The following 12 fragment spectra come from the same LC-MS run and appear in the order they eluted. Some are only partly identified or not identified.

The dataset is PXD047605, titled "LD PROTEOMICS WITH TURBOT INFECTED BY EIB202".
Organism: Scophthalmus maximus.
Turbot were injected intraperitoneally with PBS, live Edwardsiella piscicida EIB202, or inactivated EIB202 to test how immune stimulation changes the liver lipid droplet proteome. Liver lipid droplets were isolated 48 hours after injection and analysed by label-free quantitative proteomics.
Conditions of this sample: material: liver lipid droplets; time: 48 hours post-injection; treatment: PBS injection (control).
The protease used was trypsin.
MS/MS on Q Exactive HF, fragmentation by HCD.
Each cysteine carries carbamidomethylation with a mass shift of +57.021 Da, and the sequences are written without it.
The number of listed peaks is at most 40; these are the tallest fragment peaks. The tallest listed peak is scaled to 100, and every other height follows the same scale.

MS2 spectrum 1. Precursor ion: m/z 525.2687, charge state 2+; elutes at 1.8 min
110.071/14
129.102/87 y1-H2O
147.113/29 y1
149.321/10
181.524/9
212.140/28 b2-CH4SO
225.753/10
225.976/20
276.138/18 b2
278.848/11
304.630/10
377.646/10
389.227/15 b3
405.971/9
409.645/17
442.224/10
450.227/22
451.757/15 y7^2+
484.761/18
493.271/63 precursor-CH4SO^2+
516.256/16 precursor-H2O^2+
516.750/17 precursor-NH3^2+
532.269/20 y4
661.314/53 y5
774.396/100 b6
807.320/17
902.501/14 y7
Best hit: M(ox)KLEQQEK [confident]
Calculated mass: 1048.5223 Da
Bond coverage: 6 of 7
Stretches of unproven order: none

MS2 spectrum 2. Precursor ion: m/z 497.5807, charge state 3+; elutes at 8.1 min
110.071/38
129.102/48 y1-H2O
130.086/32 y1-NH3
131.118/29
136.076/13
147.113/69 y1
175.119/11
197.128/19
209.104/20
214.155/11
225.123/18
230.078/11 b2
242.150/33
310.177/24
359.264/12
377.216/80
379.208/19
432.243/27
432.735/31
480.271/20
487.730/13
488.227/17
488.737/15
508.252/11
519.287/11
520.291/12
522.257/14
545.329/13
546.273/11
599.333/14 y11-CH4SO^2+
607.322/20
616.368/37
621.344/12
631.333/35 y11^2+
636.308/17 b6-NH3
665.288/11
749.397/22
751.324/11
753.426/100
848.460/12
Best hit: DNGIRPSSM(ox)EQLK [fairly confident]
Calculated mass: 1489.7195 Da
Bond coverage: 2 of 12
Stretches of unproven order: D1-N2, G3-L12
Likely co-fragmented peptide: LQHAADLVK, charge 2, m/z 497.79; its peaks: 242.150 = b2; 359.264 = y3; 379.208 = b3; 545.329 = y5; 616.368 = y6; 749.397 = b7; 753.426 = y7; 848.460 = b8

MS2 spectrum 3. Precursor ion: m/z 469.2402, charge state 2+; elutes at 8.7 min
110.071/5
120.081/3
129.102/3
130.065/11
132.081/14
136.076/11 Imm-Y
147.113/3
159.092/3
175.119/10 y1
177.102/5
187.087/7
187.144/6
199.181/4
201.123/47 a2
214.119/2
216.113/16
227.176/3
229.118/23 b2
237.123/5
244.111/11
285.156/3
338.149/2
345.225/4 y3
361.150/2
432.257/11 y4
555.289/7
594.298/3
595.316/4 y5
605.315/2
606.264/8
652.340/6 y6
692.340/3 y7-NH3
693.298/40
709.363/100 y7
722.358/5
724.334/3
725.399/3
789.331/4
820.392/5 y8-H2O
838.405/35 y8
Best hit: VEGGYSGIR [confident]
Calculated mass: 936.4665 Da
Bond coverage: 7 of 8
Stretches of unproven order: G7-I8

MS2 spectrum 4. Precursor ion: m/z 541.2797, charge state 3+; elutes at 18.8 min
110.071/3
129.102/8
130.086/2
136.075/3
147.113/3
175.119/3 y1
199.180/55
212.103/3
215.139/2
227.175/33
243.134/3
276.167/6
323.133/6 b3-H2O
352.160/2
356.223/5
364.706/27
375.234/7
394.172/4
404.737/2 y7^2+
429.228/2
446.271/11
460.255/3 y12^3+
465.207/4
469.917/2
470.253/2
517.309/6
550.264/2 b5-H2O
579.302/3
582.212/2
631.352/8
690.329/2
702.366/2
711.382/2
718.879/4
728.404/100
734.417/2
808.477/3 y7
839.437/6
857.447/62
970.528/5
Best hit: ENPNLVM(ox)PPKPVDR [tentative]; GSAKNLSDDGSLKSSR [doubtful]

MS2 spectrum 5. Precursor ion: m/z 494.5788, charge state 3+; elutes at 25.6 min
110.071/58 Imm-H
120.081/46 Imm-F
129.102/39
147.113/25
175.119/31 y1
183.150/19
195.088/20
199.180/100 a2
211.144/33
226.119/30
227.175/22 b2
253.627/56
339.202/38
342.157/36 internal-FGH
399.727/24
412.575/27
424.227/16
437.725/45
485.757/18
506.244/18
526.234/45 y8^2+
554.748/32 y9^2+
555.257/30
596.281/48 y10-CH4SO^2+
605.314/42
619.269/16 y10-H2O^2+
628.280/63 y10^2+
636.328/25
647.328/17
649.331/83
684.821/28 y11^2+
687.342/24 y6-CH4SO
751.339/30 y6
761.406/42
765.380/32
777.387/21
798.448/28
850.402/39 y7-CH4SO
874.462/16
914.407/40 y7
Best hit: LLFGHYDQM(ox)VSR [confident]
Calculated mass: 1480.7133 Da
Bond coverage: 7 of 11
Stretches of unproven order: D7-S11

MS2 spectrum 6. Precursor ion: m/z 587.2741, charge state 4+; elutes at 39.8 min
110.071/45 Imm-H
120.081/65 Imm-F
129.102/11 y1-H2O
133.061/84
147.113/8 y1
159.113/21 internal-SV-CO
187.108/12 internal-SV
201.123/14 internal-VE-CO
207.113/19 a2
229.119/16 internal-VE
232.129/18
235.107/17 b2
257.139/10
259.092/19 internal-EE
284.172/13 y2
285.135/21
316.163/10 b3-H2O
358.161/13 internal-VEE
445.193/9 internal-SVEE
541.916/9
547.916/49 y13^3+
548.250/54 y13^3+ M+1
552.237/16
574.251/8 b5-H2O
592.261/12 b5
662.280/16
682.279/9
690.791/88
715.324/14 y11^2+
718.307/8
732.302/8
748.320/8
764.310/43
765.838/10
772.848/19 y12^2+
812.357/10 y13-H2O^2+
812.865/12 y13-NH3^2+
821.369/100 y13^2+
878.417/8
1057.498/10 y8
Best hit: FSVEEIPDDEKECANWLHK [fairly confident]
Calculated mass: 2345.0634 Da
Bond coverage: 8 of 18
Stretches of unproven order: F1-S2, V3-E5, D9-K11, E12-L17

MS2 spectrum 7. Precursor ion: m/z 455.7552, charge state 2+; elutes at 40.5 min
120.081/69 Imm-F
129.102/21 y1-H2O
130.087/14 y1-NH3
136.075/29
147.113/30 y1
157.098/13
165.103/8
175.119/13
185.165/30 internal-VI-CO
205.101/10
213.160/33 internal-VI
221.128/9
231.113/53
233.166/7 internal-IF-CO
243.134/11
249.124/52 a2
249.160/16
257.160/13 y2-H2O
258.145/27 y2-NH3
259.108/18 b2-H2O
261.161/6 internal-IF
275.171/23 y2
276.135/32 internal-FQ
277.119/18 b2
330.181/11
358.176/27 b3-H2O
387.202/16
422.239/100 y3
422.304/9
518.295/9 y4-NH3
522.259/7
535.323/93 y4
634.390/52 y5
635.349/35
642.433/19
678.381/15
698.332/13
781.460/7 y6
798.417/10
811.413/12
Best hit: EFVIFQK [confident]
Calculated mass: 909.4960 Da
Bond coverage: 6 of 6
Stretches of unproven order: none

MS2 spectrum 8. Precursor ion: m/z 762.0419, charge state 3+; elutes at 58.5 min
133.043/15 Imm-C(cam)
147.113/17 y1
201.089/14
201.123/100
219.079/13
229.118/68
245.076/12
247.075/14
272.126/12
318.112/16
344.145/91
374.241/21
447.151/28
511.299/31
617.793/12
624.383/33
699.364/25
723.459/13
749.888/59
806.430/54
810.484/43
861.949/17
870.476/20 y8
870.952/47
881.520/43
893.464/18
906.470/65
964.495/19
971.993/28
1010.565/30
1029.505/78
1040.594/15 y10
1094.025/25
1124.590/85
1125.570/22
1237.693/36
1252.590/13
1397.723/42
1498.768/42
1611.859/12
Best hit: THSPM(ox)TGTAACLGLGTVAFFTK [tentative]
Likely co-fragmented peptide: VEDMAELTCLNEASVLHNLK, charge 3, m/z 762.71; its peaks: 229.118 = b2; 344.145 = b3; 374.241 = y3; 511.299 = y4; 624.383 = y5; 810.484 = y7; 881.520 = y8; 1010.565 = y9; 1237.693 = y11; 1397.723 = y12; 1498.768 = y13; 1611.859 = y14

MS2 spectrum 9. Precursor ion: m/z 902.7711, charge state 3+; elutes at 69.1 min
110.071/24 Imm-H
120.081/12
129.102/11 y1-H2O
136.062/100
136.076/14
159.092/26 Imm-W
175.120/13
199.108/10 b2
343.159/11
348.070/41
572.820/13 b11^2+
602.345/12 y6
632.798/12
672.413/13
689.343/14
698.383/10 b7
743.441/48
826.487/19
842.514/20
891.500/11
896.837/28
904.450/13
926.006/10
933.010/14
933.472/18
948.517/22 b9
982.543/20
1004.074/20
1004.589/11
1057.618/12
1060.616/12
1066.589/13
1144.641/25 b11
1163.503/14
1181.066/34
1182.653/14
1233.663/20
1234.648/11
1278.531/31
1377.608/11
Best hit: TPISDALHLPVWVDNDGNCAALAEK [tentative]

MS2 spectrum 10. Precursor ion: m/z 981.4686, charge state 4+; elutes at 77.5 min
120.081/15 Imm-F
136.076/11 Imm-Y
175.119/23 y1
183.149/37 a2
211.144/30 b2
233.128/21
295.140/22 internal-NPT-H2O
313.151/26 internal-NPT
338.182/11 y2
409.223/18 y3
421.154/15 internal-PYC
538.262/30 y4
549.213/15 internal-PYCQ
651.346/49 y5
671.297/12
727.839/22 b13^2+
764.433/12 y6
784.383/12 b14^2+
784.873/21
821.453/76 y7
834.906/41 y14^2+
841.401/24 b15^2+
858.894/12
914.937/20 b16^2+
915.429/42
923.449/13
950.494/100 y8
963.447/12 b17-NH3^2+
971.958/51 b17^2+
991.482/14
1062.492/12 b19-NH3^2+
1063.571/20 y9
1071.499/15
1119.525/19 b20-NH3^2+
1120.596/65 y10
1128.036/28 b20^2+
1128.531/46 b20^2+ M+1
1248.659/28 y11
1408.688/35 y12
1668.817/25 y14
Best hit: LPPDYQAANHEFALNFNPTNPYCQGIEGIIEAYR [confident]
Calculated mass: 3921.8421 Da
Bond coverage: 19 of 33
Stretches of unproven order: L1-P2, P3-A13, P18-N20, P21-Y22

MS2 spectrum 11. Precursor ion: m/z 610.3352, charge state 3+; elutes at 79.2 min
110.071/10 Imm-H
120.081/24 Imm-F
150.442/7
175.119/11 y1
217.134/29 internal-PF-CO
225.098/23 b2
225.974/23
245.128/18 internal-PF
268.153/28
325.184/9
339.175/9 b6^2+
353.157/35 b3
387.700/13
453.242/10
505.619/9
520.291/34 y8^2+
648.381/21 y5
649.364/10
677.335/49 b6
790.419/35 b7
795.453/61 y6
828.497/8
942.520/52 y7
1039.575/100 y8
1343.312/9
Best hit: SHQPINIPFFNVFLR [confident]
Calculated mass: 1827.9784 Da
Bond coverage: 8 of 14
Stretches of unproven order: S1-H2, P4-N6, N11-L14

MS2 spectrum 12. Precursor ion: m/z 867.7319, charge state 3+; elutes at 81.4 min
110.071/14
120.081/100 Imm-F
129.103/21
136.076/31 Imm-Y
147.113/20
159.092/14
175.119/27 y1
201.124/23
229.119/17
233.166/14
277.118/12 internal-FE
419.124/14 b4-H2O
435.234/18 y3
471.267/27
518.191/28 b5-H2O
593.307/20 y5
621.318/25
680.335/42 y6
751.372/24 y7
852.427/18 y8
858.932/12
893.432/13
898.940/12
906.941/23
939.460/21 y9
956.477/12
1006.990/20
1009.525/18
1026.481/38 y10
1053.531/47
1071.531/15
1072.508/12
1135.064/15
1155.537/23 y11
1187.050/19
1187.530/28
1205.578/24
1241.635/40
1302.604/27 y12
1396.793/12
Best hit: DSM(ox)SVFFDAGLLFESSTASGTPYR [fairly confident]
Calculated mass: 2600.1741 Da
Bond coverage: 10 of 23
Stretches of unproven order: D1-L12, G20-T21, P22-Y23